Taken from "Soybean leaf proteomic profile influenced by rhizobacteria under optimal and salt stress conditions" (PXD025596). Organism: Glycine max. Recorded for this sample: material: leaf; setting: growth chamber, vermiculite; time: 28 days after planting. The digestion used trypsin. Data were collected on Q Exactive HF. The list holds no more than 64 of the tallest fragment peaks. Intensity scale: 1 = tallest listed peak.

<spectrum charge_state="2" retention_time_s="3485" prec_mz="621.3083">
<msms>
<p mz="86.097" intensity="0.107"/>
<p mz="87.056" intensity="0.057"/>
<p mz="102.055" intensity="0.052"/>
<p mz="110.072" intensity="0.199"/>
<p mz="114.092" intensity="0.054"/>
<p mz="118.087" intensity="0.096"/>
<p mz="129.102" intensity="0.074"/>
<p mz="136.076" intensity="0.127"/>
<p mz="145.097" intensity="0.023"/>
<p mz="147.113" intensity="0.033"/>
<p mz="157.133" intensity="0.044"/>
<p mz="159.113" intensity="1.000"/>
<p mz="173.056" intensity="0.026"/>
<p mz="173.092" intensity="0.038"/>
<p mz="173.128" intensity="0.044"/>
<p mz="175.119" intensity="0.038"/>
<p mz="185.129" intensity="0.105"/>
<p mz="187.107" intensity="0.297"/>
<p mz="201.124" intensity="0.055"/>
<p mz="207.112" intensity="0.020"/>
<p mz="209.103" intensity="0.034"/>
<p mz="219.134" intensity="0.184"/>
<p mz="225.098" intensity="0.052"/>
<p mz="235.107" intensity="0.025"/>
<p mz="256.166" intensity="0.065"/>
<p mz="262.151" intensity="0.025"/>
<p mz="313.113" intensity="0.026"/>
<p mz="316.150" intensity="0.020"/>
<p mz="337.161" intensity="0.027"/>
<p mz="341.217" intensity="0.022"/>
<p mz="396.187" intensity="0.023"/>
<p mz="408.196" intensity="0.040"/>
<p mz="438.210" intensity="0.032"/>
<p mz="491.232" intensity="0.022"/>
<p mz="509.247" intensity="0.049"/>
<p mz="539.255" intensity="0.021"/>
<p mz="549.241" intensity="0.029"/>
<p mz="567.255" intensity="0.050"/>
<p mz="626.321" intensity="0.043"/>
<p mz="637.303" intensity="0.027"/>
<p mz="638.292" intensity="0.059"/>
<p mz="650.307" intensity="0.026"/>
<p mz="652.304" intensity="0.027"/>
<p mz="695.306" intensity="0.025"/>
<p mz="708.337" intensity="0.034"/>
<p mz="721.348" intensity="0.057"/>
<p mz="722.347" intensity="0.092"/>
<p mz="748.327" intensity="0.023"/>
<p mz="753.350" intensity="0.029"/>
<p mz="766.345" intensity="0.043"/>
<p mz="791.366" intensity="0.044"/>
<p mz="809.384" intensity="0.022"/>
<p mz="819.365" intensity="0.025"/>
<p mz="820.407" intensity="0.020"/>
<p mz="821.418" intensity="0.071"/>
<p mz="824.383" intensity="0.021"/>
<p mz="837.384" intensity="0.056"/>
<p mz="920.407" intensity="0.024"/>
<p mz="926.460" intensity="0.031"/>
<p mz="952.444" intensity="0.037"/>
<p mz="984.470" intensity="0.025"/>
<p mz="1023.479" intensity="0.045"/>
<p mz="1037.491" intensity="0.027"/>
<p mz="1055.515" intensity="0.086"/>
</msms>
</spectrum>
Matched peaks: 159.113 is a2+; 187.107 is b2+; 110.072 is immonium H; 219.134 is y2+; 118.087 is y1+; 1055.515 is y11+; 821.418 is y9-H2O+; 87.056 is immonium N; 201.124 is y2-H2O+; 102.055 is immonium E; 1023.479 is b11+; 626.321 is y7+; 173.092 is internal AT; 952.444 is b10+; 209.103 is internal HA; 438.210 is internal SNVH; 926.460 is y10+; 753.350 is b7+; 1037.491 is y11-H2O+; 337.161 is internal HAGA; 145.097 is internal AT-CO; 824.383 is b8+; 316.150 is b3+
Sequence: SVESNVHAGAATV
Probability correct: 99%
Formula: C51H84N16O20
Monoisotopic mass: 1240.6048 Da
Share of listed intensity explained: 59%
Residues the ladder does not order: S1-V2, S4-V6, G9-A10